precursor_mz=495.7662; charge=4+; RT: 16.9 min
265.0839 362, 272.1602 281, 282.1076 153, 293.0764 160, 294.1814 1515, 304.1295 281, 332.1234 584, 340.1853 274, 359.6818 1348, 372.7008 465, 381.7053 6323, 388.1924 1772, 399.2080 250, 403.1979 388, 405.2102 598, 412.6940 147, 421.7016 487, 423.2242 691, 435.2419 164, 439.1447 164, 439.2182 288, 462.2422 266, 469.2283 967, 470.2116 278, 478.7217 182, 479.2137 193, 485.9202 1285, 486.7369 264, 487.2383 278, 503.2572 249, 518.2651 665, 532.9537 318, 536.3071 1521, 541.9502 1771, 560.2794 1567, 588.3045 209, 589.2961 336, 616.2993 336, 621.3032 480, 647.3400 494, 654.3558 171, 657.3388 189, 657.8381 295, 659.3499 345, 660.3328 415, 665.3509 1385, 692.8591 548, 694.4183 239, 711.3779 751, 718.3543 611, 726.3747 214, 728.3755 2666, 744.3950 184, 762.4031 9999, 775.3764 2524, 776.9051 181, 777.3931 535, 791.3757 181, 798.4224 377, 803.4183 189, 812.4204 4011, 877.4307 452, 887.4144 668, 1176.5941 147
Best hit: none found
Neutral mass: 1979.036 Da

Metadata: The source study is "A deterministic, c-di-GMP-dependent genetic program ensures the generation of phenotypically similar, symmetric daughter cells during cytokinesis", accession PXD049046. The biological material was derived from Myxococcus xanthus. Sample conditions: material: cells; treatment: biotin 100 µM and cephalexin 35 µg/ml; time: 4 h; medium: 1% CTT liquid medium; extract: streptavidin enrichment of biotinylated proteins, on-bead tryptic digest. Protease used: trypsin. Acquired on Orbitrap Exploris 480 with HCD.